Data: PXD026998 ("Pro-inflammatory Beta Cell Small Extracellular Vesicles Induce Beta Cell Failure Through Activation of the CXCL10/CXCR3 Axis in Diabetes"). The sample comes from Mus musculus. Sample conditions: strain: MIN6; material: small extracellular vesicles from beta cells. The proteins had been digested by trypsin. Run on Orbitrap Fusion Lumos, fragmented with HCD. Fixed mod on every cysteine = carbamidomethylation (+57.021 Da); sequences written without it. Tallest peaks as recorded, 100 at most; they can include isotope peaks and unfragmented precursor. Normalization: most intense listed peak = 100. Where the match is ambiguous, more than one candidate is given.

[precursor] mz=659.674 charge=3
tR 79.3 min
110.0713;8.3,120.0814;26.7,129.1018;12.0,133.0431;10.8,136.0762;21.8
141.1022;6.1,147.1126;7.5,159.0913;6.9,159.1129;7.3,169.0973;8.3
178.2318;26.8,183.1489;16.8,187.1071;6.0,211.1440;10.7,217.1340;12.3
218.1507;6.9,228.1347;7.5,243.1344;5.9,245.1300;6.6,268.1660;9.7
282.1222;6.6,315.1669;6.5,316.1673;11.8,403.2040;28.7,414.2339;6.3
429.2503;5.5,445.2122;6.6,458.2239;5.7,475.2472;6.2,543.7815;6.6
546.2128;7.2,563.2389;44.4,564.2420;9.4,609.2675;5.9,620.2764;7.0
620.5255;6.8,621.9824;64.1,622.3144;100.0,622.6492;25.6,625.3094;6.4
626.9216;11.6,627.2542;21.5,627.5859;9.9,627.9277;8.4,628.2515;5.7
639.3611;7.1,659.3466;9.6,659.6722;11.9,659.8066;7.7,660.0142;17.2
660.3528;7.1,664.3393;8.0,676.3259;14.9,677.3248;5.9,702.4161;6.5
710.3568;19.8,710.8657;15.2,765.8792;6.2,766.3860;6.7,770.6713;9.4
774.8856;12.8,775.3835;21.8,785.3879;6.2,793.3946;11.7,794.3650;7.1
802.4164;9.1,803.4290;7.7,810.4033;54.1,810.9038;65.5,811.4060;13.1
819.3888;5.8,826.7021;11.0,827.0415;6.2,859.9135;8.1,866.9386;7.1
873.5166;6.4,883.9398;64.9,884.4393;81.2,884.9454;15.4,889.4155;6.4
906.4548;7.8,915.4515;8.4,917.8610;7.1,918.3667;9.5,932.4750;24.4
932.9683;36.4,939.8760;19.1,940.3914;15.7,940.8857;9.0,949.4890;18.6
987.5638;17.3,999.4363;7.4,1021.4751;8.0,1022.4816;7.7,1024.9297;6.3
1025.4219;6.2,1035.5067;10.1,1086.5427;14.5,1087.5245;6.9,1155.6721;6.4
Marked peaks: imm. H at 110.0713 | imm. F at 120.0814 | y1-H2O at 129.1018 | imm. Y at 136.0762 | y1 at 147.1126 | a2 at 183.1489 | b2 at 211.1440 | y2 at 218.1507 | internal PFA at 316.1673 | b4 at 429.2503 | internal PFAE at 445.2122 | y8^2+ at 475.2472 | y9^2+ at 543.7815 | y16^3+ at 621.9824 | y16^3+ isotope at 622.3144 | y16^3+ 2nd isotope at 622.6492 | y10^2+ at 625.3094 | y6 at 639.3611 | prec^3+ at 659.6722 | y12^2+ at 710.3568 | y13-H2O^2+ at 765.8792 | y13-H2O^2+ isotope at 766.3860 | y13^2+ at 774.8856 | y13^2+ isotope at 775.3835 | y7-NH3 at 785.3879 | y7 at 802.4164 | y14^2+ at 810.4033 | y14^2+ isotope at 810.9038 | y14^2+ 2nd isotope at 811.4060 | y15^2+ at 883.9398 | y15^2+ isotope at 884.4393 | y15^2+ 2nd isotope at 884.9454 | y16^2+ at 932.4750 | y16^2+ isotope at 932.9683 | y8 at 949.4890 | y9 at 1086.5427
Likeliest peptide: LPFAEGLYHFYHNGLAK, probability 99%
Modifications: none
Formula: C96H133N23O23
Monoisotopic mass: 1975.9945 Da
Intensity explained: 57%
Cleavages seen: 12 of 16
Organism: Mus musculus
Neutral mass: 1976.000 Da